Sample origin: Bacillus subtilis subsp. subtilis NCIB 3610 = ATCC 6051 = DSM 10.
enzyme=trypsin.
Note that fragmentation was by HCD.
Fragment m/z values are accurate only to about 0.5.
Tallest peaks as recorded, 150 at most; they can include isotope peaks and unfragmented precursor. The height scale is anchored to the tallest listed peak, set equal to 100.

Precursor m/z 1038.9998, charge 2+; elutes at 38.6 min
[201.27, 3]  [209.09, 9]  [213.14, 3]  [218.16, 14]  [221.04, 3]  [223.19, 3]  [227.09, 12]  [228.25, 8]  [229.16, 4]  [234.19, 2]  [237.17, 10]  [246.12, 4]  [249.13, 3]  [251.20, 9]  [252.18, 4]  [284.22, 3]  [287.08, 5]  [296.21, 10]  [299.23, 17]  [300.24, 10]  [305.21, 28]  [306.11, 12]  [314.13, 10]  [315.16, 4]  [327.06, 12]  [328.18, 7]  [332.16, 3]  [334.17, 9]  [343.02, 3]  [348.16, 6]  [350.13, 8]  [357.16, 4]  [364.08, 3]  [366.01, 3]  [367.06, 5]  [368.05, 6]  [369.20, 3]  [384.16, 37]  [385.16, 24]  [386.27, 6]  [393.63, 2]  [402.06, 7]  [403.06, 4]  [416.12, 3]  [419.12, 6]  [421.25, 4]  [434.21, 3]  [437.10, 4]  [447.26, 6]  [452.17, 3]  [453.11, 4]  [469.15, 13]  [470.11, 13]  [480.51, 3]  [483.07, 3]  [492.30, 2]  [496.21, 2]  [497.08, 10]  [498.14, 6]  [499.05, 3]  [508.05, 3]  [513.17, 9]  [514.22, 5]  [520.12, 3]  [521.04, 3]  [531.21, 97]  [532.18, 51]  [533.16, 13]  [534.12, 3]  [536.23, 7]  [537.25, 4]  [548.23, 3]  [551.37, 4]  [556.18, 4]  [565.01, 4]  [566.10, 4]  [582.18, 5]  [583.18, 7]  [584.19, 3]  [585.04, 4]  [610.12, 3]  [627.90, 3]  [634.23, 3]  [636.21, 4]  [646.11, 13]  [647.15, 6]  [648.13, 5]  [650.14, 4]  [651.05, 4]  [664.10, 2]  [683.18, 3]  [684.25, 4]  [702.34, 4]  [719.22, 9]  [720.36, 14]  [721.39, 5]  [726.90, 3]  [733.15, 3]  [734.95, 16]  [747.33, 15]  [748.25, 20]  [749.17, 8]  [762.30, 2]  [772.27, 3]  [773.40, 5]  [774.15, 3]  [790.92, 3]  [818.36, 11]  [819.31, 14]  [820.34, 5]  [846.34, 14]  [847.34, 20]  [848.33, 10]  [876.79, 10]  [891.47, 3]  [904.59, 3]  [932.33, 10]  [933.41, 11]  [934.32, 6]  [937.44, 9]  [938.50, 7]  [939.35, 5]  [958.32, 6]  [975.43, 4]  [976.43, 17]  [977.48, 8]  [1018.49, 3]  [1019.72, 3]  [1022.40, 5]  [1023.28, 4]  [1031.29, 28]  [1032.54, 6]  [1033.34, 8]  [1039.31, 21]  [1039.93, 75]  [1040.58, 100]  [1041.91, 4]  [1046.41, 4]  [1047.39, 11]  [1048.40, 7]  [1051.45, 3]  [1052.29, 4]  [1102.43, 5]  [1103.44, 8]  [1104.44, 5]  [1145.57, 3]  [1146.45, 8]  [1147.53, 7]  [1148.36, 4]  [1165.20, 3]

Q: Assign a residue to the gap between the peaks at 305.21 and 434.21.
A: gap=129.00; residue=glutamate (E); residue mass=129.04

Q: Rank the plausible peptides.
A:
#1 YYGLLHVEAVNGDDPESAK	high

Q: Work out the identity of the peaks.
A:
y2 218.16
y3 305.21
y4 434.21
y5 531.21
y6 646.11
y9 932.33
y10 1031.29
y11 1102.43
y16++ 847.34
b2 327.06
b3 384.16
b4 497.08
b6 747.33
b7 846.34
b8 975.43
b9 1046.41
b10 1145.57
y5-H2O 513.17
b3-H2O 366.01
a2 299.23
a4 469.15
a6 719.22
y8 or a7 818.36
y6 iso1 647.15

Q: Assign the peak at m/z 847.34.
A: The peak at m/z 847.34 is assigned to y16++, which represents the last 16 residues (LLHVEAVNGDDPESAK), charge 2+.

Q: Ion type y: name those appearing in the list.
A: y2, y3, y4, y5, y6, y9, y10, y11 and y16.

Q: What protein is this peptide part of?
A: Transcription termination factor Rho (rho, Q03222), residues 112 to 130.